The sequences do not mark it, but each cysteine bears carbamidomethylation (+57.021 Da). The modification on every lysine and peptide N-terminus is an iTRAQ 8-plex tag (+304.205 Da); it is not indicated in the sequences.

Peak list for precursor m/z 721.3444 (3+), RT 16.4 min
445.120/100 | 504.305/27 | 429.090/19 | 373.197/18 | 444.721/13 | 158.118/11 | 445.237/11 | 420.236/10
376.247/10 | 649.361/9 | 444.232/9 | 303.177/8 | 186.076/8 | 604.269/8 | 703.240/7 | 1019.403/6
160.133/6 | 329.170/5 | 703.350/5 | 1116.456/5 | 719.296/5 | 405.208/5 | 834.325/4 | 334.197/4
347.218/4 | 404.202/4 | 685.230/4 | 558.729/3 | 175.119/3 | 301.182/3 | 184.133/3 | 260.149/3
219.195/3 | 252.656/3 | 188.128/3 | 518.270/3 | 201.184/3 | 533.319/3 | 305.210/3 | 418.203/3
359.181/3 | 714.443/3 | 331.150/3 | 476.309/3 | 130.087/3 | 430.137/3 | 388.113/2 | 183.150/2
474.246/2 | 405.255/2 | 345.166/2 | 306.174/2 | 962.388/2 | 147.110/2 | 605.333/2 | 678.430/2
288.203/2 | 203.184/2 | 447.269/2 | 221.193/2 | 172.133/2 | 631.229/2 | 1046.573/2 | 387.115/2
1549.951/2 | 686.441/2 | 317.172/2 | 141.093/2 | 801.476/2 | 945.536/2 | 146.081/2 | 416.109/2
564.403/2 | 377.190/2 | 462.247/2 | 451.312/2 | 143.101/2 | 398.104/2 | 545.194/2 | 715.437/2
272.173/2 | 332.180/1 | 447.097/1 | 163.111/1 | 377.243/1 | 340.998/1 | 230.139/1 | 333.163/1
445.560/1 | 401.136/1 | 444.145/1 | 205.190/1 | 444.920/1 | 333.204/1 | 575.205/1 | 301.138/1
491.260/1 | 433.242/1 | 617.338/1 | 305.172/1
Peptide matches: {"AQPLSSGTPGQDDGEDAGR": "99%"}
Calculated mass: 2161.0190 Da
Matched intensity: 22%
Peak labels:
  175.119 y1
  303.177 y3
  305.210 tag ion
  376.247 b1
  418.203 y4
  476.309 a2
  504.305 b2
  558.729 y11++
  604.269 y6
  686.441 a4
  714.443 b4
  715.437 b4 isotope
  719.296 y7
  801.476 b5
  834.325 y8
  945.536 b7
  962.388 y9
  1019.403 y10
  1046.573 b8
  1116.456 y11

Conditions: The specimen is from Rattus rattus. Recorded for this sample: material: INS-1E insulinoma cells; strain: INS-1E. Protease for the digest: trypsin. Setup: LTQ Orbitrap Velos, HCD.